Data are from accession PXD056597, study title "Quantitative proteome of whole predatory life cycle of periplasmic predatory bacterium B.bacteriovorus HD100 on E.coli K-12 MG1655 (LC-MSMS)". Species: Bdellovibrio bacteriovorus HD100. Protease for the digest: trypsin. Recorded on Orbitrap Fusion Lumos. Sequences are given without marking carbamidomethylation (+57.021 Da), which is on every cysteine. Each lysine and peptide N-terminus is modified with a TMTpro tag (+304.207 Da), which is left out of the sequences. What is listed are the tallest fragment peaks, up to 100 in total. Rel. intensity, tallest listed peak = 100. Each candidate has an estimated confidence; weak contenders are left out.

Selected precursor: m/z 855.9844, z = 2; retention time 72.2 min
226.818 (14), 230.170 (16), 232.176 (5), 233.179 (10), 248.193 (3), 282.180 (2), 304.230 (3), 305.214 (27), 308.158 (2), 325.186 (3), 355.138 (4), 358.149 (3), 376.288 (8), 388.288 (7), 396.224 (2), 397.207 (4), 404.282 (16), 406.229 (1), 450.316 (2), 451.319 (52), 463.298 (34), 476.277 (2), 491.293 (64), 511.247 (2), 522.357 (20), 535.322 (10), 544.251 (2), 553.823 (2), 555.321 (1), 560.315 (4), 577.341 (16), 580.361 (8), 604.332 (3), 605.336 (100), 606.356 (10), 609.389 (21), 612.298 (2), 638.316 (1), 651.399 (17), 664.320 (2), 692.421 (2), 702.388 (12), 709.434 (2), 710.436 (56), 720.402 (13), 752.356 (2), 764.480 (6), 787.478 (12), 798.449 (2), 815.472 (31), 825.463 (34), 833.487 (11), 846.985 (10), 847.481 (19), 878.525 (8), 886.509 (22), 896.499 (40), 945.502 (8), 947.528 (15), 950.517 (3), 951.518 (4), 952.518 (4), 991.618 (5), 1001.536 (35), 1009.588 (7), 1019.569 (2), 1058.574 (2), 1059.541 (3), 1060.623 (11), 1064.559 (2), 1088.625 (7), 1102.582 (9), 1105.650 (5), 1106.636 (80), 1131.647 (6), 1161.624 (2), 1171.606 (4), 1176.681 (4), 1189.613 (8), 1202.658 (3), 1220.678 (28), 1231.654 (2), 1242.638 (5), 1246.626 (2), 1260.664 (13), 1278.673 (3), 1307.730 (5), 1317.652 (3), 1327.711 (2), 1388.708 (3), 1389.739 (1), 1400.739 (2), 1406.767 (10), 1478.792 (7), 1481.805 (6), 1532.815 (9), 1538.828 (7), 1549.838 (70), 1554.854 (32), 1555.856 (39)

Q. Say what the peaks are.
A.
b2	605.34
y8	1106.64
b1	491.29
y4	710.44
y1	451.32
y6	896.50
b6	1001.54
a1	463.30
y5	825.46
b4	815.47
y9	1220.68
cleaved tag	305.21
b5	886.51
y3	609.39
y2	522.36
precursor-17(2+)	847.48
a2	577.34
b9	1260.66
a4	787.48
b3	702.39
precursor-18(2+)	846.99
b7	1102.58
b8	1189.61
y8-18	1088.63
y7	1009.59
b9-18	1242.64
PLAD internal	397.21
b8-18	1171.61
y9-18	1202.66
NPL internal	325.19
y8(2+)	553.82
b4-17	798.45
y4-18	692.42
PLA internal	282.18
NPLA internal	396.22
a8	1161.62

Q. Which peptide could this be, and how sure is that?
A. WNPLADTSAK
Estimated confidence: very high
Probably mixed in: VMANLNIAEK [z=2] - b2 535.32, y2 580.36, b3 606.36, y3 651.40, b4 720.40, y4 764.48, b5 833.49, y5 878.53, b6 947.53, y7 1105.65, b8 1131.65, y8 1176.68, y9 1307.73